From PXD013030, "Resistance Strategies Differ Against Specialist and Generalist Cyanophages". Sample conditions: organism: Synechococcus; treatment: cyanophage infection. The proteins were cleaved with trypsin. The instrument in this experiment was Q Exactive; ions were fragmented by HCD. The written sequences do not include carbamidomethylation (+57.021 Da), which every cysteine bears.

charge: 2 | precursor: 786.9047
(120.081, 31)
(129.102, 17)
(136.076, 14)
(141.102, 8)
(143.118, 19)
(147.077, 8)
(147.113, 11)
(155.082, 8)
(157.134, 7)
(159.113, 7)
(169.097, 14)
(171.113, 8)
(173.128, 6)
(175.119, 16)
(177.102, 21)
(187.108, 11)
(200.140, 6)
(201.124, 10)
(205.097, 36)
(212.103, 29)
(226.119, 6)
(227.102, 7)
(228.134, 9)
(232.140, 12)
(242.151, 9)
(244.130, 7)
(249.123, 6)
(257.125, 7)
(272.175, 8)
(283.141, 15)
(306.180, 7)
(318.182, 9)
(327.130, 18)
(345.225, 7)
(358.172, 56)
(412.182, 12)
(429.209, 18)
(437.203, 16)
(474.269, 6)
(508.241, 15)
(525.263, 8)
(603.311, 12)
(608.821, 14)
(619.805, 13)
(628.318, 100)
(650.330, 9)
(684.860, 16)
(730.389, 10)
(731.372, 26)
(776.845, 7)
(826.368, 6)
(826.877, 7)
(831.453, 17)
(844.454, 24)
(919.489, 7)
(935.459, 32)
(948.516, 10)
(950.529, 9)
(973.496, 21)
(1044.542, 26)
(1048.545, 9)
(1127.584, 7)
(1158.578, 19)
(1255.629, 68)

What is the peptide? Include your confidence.
- GFLPNAELQEELGR (confidence 0.99)

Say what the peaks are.
y1 (175.119), y2 (232.140), y3 (345.225), y4 (474.269), y5 (603.311), y6 (731.372), y7 (844.454), y8 (973.496), y9 (1044.542), y10 (1158.578), y11 (1255.629), y11 2+ (628.318), y12 2+ (684.860), b2 (205.097), b3 (318.182), y11-NH3 2+ (619.805), a2 (177.102), int. LG-CO (143.118), int. LG (171.113), int. PN (212.103), int. LQ (242.151), int. PNA (283.141), int. PNAE (412.182), Imm-F (120.081)

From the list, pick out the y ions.
y1, y2, y3, y4, y5, y6, y7, y8, y9, y10, y11 and y12.

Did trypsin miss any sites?
There are none.

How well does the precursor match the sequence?
The calculated value is m/z 786.9045, and the resulting error is +0.3 ppm.

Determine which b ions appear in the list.
b2 and b3.